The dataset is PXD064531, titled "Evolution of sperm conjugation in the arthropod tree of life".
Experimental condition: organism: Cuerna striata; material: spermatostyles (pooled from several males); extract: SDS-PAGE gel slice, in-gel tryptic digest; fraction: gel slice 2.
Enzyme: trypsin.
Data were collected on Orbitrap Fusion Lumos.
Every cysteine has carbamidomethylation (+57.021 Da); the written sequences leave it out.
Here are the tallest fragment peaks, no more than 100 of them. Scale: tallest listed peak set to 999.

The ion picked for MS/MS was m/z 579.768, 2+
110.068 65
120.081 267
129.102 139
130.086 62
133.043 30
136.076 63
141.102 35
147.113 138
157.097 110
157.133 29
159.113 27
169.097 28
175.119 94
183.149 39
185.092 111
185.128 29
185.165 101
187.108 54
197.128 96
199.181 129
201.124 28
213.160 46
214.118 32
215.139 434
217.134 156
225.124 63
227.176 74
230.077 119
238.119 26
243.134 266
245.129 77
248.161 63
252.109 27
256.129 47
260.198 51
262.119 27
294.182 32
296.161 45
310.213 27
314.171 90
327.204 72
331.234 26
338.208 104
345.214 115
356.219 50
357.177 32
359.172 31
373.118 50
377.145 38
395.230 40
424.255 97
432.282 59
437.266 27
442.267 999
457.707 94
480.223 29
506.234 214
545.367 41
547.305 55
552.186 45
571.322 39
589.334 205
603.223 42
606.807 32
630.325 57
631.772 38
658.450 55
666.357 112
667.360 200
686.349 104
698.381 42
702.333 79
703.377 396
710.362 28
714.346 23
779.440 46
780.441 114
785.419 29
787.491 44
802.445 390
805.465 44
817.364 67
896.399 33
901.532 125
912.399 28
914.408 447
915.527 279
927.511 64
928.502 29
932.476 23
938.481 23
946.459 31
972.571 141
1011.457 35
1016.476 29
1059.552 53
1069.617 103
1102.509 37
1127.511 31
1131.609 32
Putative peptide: FPPDCFTFK
Probability: 0.99
Mods: only the fixed ones
Molecular formula: C56H75N11O14S
Calculated monoisotopic mass: 1157.5216 Da
Backbone bonds with an ion: 7 of 8
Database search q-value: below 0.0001
Measured neutral mass: 1157.521 Da
Residues whose order the peaks leave open: C5-F6
Peaks accounted for: 147.113 = y1, 294.182 = y2, 395.230 = y3, 702.333 = y5, 817.364 = y6, 914.408 = y7, 457.707 = y7^2, 1011.457 = y8, 506.234 = y8^2, 245.129 = b2, 129.102 = y1-18, 130.086 = y1-17, 896.399 = y7-18, 217.134 = a2, 120.081 = immonium F, 133.043 = immonium C(cam)
Apparently also in the isolation window: ELLVNFPPTK/2 at m/z 579.33, with 243.134 = b2, 248.161 = y2, 345.214 = y3, 356.219 = b3, 442.267 = y4, 589.334 = y5, 703.377 = y6, 802.445 = y7, 915.527 = y8